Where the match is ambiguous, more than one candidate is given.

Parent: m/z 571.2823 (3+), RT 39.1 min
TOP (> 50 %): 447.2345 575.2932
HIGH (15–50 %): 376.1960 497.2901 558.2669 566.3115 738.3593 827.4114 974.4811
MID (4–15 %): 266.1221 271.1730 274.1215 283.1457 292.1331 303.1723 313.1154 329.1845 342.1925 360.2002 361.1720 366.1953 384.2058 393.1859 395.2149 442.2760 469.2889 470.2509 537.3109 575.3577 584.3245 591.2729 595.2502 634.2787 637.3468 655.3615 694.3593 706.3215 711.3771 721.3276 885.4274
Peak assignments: 376.20 (y3 +NRS), 447.23 (y4 +A), 575.29 (y5 +Q), 738.36 (y6 +Y), 885.43 (y7 +F), 384.21 (b3 +HVF), 497.29 (b4 +L), 584.32 (b5 +S), 655.36 (b6 +A), 827.41 (b8 +GD), 974.48 (b9 +F), 558.27 (y5-NH3), 721.33 (y6-NH3), 361.17 (y6-NH3^2+), 366.20 (b3-H2O), 566.31 (b5-H2O), 637.35 (b6-H2O), 292.13 (internal YQ), 329.18 (internal LSAG), 342.19 (internal ANR), 470.25 (internal QANR)
Best hit: HVFLSAGDFYQANRS (99%)
Modified residues: none
Formula: C77H110N22O23
Mass error: +8.0 ppm
Explained intensity: 80%
Cleavages seen: 9 of 14
From protein: isoleucine--tRNA ligase (LOC123407557, F2DIP0)
Protein positions: 1158-1172
Measured neutral mass: 1710.825 Da

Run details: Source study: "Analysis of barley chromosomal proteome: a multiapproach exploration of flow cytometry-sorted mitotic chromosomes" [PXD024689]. Origin (species): Hordeum vulgare. Recorded for this sample: strain: Morex. Enzyme used for proteolysis: trypsin. These spectra were measured on maXis.